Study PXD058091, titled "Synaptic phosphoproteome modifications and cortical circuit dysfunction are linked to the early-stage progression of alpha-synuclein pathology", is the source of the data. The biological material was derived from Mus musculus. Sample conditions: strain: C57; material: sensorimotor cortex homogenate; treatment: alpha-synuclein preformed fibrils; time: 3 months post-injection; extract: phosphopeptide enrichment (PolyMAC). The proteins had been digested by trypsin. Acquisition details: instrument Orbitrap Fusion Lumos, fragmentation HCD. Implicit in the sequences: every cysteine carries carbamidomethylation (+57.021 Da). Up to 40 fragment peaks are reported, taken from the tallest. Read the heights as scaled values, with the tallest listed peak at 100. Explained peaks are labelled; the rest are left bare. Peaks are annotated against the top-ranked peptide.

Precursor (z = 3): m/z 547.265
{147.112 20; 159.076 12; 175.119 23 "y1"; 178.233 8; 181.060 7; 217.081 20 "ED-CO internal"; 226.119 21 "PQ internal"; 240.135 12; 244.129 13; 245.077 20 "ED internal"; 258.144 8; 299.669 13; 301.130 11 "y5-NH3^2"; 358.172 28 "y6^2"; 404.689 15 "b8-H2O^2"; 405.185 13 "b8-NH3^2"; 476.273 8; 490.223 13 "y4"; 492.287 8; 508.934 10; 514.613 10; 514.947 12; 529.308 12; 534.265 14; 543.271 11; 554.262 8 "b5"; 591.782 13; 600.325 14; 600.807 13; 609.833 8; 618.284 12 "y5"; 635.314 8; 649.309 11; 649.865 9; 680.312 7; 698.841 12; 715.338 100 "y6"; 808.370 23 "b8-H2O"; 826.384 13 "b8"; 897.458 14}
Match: QRGPDGQSVPQAEDR
Confidence: fairly high
Modifications: none
Elemental formula: C65H106N24O26
Explained intensity: 53%
Backbone bonds with an ion: 6 of 14
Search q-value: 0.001
Measured neutral mass: 1638.773 Da
Stretches of unproven order: Q1-D5, G6-S8, A12-D14